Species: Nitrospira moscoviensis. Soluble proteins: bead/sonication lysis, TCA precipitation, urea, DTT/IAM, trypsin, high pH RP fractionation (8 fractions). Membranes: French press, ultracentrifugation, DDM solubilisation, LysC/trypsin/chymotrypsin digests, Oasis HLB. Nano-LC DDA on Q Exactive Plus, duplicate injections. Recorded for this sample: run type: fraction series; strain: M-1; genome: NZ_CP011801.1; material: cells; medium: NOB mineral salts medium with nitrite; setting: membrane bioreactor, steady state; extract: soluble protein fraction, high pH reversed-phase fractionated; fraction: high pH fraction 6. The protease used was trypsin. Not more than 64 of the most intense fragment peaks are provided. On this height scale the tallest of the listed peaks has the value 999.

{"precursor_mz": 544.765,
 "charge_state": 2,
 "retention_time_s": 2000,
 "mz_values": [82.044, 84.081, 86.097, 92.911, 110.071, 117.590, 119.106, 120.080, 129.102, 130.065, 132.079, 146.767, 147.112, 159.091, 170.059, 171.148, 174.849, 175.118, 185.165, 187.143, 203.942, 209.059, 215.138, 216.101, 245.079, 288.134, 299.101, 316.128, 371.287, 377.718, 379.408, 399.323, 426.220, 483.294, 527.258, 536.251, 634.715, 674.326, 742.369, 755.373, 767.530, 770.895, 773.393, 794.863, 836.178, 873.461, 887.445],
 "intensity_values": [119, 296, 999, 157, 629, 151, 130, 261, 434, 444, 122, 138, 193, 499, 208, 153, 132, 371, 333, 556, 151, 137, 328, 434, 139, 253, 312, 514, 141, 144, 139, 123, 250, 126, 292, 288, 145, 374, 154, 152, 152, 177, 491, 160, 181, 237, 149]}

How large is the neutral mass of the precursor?
That works out to 1087.515 Da: (m/z − 1.00728) × 2.

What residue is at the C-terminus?
R (arginine).

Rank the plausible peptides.
WEVFTHGGR [secure, 99%]

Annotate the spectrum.
imm H = 110.071 | imm F = 120.080 | imm W = 159.091 | y1 = 175.118 | a2 = 288.134 | b2 = 316.128 | y4 = 426.220 | y5 = 527.258 | prec-17^2+ = 536.251 | y6 = 674.326 | y7-18 = 755.373 | y7 = 773.393

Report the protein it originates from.
Imidazole glycerol phosphate synthase subunit HisF (hisF, A0A0K2G8I8), residues 140 to 148.

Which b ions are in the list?
b2.